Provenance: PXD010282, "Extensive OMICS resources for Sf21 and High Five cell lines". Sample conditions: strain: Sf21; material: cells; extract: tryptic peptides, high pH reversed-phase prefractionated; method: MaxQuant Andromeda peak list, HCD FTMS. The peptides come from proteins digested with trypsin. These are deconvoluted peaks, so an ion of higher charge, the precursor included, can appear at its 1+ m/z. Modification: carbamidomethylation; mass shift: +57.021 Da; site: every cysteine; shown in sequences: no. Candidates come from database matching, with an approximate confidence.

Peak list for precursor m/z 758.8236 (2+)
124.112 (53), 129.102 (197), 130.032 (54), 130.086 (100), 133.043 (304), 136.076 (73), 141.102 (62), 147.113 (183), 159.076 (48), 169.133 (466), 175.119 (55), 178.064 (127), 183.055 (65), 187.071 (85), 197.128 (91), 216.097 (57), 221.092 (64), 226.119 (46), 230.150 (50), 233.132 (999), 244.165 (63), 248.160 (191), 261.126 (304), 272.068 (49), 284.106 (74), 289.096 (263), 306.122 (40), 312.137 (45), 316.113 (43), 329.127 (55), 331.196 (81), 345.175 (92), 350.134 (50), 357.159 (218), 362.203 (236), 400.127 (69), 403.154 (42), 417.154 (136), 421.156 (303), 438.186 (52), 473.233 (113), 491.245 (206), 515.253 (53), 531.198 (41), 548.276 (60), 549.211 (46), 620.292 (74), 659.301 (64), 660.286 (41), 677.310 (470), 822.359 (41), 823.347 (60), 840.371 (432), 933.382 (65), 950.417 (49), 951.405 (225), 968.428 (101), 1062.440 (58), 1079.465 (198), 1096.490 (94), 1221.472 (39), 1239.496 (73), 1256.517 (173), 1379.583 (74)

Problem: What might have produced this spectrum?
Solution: M[Oxidation]LCQQYGEENTK
Assignment confidence: 0.99

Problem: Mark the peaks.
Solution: 233.13 -> a2, 677.31 -> y6, 840.37 -> y7, 133.04 -> Imm-C(cam), 261.13 -> b2, 421.16 -> b3, 289.10 -> CQ internal, 362.20 -> y3, 951.41 -> y8-NH3, 357.16 -> b3-CH4SO, 491.25 -> y4, 1079.47 -> y9-NH3, 129.10 -> y1-H2O, 248.16 -> y2, 147.11 -> y1, 1256.52 -> y10, 417.15 -> CQQ internal, 473.23 -> y4-H2O, 968.43 -> y8, 130.09 -> y1-NH3, 1096.49 -> y9, 345.18 -> y3-NH3, 197.13 -> b2-CH4SO, 187.07 -> GE internal, 620.29 -> y5, 136.08 -> Imm-Y, 1239.50 -> y10-NH3, 221.09 -> YG internal, 659.30 -> y6-H2O, 823.35 -> y7-NH3, 216.10 -> NT internal, 230.15 -> y2-H2O, 350.13 -> YGE internal, 950.42 -> y8-H2O, 159.08 -> GE-CO internal, 549.21 -> b4, 316.11 -> GEE internal, 660.29 -> y6-NH3, 822.36 -> y7-H2O

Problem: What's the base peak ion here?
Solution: The annotation at m/z 233.132 is a2, which stands for the first 2 residues (ML), charge 1+, minus CO.